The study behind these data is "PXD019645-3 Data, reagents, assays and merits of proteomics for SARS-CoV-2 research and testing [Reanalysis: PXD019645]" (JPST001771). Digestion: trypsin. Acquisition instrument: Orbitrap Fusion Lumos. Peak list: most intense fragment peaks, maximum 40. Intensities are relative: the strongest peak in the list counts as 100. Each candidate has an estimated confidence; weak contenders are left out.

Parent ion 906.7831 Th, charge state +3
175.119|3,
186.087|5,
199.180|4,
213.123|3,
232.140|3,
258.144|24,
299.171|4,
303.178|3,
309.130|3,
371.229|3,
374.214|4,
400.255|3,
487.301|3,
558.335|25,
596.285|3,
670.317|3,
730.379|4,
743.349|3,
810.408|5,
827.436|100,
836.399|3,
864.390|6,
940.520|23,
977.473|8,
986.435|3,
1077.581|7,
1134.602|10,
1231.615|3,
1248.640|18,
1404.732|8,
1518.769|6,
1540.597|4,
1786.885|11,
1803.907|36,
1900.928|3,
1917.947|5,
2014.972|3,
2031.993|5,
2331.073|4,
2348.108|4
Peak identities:
827.436	y9
1803.907	y19
558.335	y6
258.144	b3
940.520	y10
1248.640	y13
1786.885	y19-NH3
1134.602	y12
1404.732	y15
1077.581	y11
1518.769	y16
2031.993	y21
186.087	int. GQ
1917.947	y20
810.408	y17 2+
299.171	int. LGQ
2348.108	y24
374.214	y4
2331.073	y24-NH3
730.379	y8
487.301	y5
303.178	y3
371.229	b4
2014.972	y21-NH3
670.317	b7-NH3
309.130	int. NGH
1900.928	y20-NH3
232.140	y2
175.119	y1
1231.615	y13-NH3
Best hit: SGLLGQMNNPSTNGVNGHLPGDALAAGR
Probability: 99%
Molecular formula: C112H184N38O39S; Theoretical neutral mass: 2717.3304 Da; Precursor mass error: -1.1 ppm; Matched intensity: 90%; Bond coverage: 20 of 27; Measured neutral mass: 2717.327 Da; Order taken from the database: S1-L3, G5-M7, P10-S11, G14-V15, G21-D22